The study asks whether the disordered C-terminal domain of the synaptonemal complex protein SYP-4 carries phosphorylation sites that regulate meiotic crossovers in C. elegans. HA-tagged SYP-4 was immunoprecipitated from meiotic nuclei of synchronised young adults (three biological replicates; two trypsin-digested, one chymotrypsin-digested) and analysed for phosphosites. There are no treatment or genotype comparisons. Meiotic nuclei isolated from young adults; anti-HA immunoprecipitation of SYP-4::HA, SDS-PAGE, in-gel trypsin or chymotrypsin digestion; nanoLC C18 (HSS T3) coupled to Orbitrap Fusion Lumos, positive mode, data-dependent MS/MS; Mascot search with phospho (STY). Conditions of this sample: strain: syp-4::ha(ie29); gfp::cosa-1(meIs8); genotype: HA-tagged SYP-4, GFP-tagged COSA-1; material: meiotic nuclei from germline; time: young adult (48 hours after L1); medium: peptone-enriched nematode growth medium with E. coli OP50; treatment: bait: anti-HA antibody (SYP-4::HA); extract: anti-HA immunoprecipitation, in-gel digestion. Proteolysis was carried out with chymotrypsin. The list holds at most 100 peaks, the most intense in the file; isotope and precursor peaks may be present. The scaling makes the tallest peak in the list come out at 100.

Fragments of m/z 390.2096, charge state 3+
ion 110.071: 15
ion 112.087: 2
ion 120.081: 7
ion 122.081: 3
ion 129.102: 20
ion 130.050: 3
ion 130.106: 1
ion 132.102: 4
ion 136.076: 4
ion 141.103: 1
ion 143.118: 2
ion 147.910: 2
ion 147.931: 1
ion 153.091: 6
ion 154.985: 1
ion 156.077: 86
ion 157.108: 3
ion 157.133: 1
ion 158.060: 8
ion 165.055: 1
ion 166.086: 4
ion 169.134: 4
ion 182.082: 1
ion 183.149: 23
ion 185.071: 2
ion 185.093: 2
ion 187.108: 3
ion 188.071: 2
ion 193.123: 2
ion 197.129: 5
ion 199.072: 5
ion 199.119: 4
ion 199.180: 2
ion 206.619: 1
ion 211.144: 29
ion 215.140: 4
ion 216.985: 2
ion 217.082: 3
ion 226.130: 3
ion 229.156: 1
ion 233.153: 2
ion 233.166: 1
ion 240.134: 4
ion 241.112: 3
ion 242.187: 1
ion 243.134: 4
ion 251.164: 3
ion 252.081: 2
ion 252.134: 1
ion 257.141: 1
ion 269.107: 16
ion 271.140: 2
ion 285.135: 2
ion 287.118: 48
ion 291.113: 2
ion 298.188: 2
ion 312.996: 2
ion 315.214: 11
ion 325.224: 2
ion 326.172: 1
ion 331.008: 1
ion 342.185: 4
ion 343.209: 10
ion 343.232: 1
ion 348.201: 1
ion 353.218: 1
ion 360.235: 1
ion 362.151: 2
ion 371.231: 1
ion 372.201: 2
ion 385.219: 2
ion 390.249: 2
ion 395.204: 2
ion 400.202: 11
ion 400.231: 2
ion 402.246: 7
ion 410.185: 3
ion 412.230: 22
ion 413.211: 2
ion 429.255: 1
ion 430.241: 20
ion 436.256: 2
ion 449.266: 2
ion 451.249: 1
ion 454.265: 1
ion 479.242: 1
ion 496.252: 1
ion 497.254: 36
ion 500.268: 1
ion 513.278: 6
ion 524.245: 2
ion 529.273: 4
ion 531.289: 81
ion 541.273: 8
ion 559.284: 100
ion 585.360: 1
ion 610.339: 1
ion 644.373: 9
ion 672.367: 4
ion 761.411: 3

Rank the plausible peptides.
RSVSELPIMH 99%

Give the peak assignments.
156.077: y1+
287.118: y2+
400.202: y3+
497.254: y4+
610.339: y5+
343.209: b3+
430.241: b4+
559.284: b5+
672.367: b6+
269.107: y2-H2O+
479.242: y4-H2O+
226.130: b2-H2O+
412.230: b4-H2O+
413.211: b4-NH3+
206.619: b4-H2O++
541.273: b5-H2O+
271.140: b5-H2O++
315.214: a3+
402.246: a4+
531.289: a5+
644.373: a6+
183.149: int(LP-CO)
187.108: int(SV)
199.072: int(SE-H2O)
211.144: int(LP)
215.140: int(EL-CO)
217.082: int(SE)
243.134: int(EL)
342.185: int(PIM)
110.071: immonium H
112.087: immonium R-NH3

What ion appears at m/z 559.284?
The signal at m/z 559.284 corresponds to b5+, namely the first 5 residues (RSVSE), charge 1+.

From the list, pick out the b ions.
b3, b4, b5 and b6.

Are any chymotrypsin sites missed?
No.